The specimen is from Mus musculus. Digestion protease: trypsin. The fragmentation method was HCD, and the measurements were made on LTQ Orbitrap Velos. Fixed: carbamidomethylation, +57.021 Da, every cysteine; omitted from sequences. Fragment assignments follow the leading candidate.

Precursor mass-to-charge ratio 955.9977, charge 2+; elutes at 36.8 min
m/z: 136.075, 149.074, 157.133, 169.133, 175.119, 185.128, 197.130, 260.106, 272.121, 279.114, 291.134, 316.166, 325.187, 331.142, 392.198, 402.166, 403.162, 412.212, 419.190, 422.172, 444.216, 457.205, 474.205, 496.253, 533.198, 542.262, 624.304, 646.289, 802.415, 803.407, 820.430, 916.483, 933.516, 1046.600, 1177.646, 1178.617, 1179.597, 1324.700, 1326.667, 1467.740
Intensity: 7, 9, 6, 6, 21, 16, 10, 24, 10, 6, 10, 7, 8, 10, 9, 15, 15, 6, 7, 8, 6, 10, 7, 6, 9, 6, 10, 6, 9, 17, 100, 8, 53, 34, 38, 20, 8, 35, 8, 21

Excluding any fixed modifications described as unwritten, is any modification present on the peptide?
Yes, methylation on E5.

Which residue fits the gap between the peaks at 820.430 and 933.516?
It works out to 113.086, which fits leucine or isoleucine (L/I) (residue mass 113.084).

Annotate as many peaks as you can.
| m/z | ion |
|---|---|
| 820.430 | y8 |
| 933.516 | y9 |
| 1177.646 | y11 |
| 1324.700 | y12 |
| 1046.600 | y10 |
| 260.106 | internal MQ |
| 1467.740 | y13 |
| 175.119 | y1 |
| 803.407 | y8-NH3 |
| 185.128 | b2 |
| 403.162 | internal MQE(+14.02) |
| 624.304 | y6 |
| 291.134 | internal E(+14.02)F |
| 197.130 | internal PV |
| 331.142 | internal AMQ |
| 802.415 | y8-H2O |
| 392.198 | y3-NH3 |
| 916.483 | y9-NH3 |
| 325.187 | internal PVGA |
| 422.172 | internal E(+14.02)FM |
| 316.166 | b3 |
| 419.190 | internal QE(+14.02)F |
| 496.253 | y4 |
| 279.114 | internal FM |
| 157.133 | a2 |
| 169.133 | internal PV-CO |

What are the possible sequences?
* LAMQE(+14.02)FMILPVGASSFR: fairly high

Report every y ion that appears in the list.
y1, y4, y6, y8, y9, y10, y11, y12 and y13.